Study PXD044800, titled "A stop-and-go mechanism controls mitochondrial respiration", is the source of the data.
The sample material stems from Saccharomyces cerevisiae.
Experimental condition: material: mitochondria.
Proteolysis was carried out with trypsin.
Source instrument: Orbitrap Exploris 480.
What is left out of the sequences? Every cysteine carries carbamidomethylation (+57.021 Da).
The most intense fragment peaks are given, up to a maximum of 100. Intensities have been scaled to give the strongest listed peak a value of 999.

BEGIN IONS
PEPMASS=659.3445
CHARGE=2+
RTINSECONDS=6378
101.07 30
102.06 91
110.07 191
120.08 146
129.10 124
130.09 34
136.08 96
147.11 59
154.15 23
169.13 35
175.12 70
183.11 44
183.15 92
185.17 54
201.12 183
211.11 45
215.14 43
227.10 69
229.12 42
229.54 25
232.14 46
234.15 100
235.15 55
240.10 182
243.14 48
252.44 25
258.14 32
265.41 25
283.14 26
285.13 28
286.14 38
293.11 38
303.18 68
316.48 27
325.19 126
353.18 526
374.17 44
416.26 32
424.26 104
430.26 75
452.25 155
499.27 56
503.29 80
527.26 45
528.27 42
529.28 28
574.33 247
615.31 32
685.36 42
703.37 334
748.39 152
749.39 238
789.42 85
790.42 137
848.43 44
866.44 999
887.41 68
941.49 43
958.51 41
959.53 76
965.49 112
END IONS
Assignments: 175.12 y1 +R, 232.14 y2 +G, 303.18 y3 +A, 416.26 y4 +L, 503.29 y5 +S, 574.33 y6 +A, 703.37 y7 +E, 866.44 y8 +Y, 240.10 b2 +(pyro)-QQ, 353.18 b3 +L, 452.25 b4 +V, 615.31 b5 +Y, 685.36 y7-H2O, 848.43 y8-H2O, 325.19 a3, 424.26 a4, 183.11 int(SL-H2O), 201.12 int(SL), 293.11 int(YE), 101.07 imm. Q, 102.06 imm. E, 136.08 imm. Y
Candidate peptides:
1) (pyro)-QQLVYEASLAGR [confident]
PTMs: cyclisation to pyroglutamate on the N-terminus
Molecular formula: C58H92N16O19
Calculated monoisotopic mass: 1316.6725 Da
Precursor error: +1.5 ppm
Explained intensity: 58%
Bond coverage: 10 of 11
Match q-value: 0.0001
Protein's organism: Saccharomyces cerevisiae
Measured neutral mass: 1316.674 Da
Order taken from the database: Q1-Q2